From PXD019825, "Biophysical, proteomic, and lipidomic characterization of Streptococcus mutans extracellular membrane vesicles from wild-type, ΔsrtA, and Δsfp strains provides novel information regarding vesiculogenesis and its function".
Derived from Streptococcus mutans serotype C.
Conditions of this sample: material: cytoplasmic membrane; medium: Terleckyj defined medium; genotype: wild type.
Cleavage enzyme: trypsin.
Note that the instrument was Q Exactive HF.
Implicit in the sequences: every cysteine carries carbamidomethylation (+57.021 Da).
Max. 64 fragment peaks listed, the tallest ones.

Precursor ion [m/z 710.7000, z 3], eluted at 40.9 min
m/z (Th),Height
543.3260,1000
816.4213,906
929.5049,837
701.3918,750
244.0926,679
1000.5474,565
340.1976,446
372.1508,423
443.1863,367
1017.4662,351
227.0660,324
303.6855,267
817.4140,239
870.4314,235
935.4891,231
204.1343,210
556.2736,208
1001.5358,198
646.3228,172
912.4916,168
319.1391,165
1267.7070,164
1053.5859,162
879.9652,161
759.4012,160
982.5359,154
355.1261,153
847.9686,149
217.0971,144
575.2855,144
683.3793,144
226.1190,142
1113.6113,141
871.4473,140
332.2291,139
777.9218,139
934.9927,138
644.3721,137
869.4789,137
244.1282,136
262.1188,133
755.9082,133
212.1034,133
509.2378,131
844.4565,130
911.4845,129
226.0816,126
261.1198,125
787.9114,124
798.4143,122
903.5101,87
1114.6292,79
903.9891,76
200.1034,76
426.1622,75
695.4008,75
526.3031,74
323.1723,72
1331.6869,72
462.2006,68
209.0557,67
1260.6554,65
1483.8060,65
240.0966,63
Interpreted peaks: {"204.1343": "y2+", "332.2291": "y3+", "543.3260": "y5+", "644.3721": "y6+", "701.3918": "y7+", "816.4213": "y8+", "929.5049": "y9+", "1000.5474": "y10+", "1113.6113": "y11+", "1260.6554": "y12+", "1331.6869": "y13+", "787.9114": "y15++", "844.4565": "y16++", "879.9652": "y17++", "244.0926": "b2+", "372.1508": "b3+", "443.1863": "b4+", "556.2736": "b5+", "870.4314": "b8+", "1017.4662": "b9+", "509.2378": "b9++", "526.3031": "y5-NH3+", "683.3793": "y7-H2O+", "798.4143": "y8-H2O+", "911.4845": "y9-H2O+", "982.5359": "y10-H2O+", "1267.7070": "y13-CH4SO+", "934.9927": "y18-H2O++", "935.4891": "y18-NH3++", "226.0816": "b2-H2O+", "227.0660": "b2-NH3+", "355.1261": "b3-NH3+", "426.1622": "b4-NH3+", "200.1034": "QA internal", "212.1034": "PN internal", "244.1282": "DK internal", "340.1976": "PNK internal", "462.2006": "DKAM(ox) internal"}
Best candidate: DQQAIDKAM(ox)IALDGTPNKGK, 99%
Calculated monoisotopic mass: 2129.0787 Da
Precursor error: -0.2 ppm
Matched intensity: 75%
Source protein: Enolase (eno, Q8DTS9)
Measured neutral mass: 2129.078 Da